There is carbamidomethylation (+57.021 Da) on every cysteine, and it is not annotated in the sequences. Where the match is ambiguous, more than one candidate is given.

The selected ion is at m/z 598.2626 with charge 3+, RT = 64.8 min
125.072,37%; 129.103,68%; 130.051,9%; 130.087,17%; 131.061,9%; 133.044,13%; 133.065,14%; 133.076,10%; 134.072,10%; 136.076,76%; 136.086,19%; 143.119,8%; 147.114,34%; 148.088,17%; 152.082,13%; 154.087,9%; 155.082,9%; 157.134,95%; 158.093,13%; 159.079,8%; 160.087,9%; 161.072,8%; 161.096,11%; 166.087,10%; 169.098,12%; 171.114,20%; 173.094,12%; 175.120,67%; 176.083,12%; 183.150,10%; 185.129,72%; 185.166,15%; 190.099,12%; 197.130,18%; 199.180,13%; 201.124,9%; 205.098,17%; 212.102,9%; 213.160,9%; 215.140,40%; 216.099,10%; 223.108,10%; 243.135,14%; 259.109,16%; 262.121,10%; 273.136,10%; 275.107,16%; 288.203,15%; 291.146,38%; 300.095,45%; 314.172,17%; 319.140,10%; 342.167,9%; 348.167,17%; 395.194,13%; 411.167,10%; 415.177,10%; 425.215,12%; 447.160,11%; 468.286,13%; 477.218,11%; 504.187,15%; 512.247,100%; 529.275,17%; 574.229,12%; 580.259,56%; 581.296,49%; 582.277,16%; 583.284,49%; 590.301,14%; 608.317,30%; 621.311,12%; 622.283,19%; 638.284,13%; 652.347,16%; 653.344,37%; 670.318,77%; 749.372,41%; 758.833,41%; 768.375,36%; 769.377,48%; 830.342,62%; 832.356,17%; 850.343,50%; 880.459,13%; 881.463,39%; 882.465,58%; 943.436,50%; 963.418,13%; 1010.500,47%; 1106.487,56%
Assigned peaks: 175.120 y1, 425.215 y3, 512.247 y4, 583.284 y5, 670.318 y6, 830.342 y7, 943.436 y8, 1106.487 y9, 622.283 y10++, 758.833 y13++, 832.356 y14++, 130.051 b1, 850.343 b7, 963.418 b8, 158.093 y1-NH3, 259.109 b2-H2O, 411.167 int GSEH, 133.044 Imm-C(cam), 136.076 Imm-Y
Top candidate: [Acetyl]-SFGSEHYLCSASSYR
Confidence: 99%
Modified residues: acetylation on the N-terminus | Chemical formula: C77H109N21O27S | Mass error: +7.6 ppm | Backbone bonds with an ion: 11 of 14 | Protein's organism: Mus musculus | Order not fixed by the main ion series: G3-E5, S13-Y14

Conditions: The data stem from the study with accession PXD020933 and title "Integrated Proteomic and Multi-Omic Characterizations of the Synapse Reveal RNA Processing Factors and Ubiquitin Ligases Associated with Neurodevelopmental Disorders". Species in the dataset: Homo sapiens and Mus musculus. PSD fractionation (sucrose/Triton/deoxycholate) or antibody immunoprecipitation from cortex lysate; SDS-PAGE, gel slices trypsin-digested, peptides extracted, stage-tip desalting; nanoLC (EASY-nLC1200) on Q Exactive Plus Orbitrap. Sample conditions: material: cortex; genotype: wild type; treatment: immunoprecipitation with anti-CUL3; time: adult; extract: immunoprecipitate. Proteins were proteolysed with trypsin. The fragmentation method was HCD.